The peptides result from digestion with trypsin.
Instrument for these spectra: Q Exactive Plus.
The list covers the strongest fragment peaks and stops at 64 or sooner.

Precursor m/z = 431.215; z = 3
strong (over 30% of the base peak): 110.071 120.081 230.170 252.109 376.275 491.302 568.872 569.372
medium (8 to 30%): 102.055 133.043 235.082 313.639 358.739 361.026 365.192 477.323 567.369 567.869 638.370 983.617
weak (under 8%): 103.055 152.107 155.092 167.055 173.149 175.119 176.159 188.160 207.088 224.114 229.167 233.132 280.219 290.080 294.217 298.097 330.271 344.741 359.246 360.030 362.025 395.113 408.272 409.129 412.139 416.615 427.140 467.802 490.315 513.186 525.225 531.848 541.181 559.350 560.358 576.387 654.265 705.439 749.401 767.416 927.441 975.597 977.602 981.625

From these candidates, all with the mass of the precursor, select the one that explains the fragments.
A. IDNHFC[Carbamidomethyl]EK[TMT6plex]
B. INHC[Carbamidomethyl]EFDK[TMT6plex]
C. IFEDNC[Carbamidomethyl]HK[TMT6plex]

Best fit: B
Matched b and y ions stand at 1 for A, 8 for B and 1 for C.

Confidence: 99%
Matched peaks:
m/z 102.055: imm E
m/z 110.071: imm H
m/z 120.081: imm F
m/z 133.043: imm C(cam)
m/z 230.170: whole tag
m/z 359.246: y1-NH3
m/z 365.192: b3
m/z 376.275: y1
m/z 409.129: HC[Carbamidomethyl]E-H2O internal
m/z 412.139: NHC[Carbamidomethyl] internal
m/z 427.140: HC[Carbamidomethyl]E internal
m/z 491.302: y2
m/z 525.225: b4
m/z 541.181: NHC[Carbamidomethyl]E internal
m/z 638.370: y3
m/z 654.265: b5
m/z 749.401: y4-H2O
m/z 767.416: y4
m/z 927.441: y5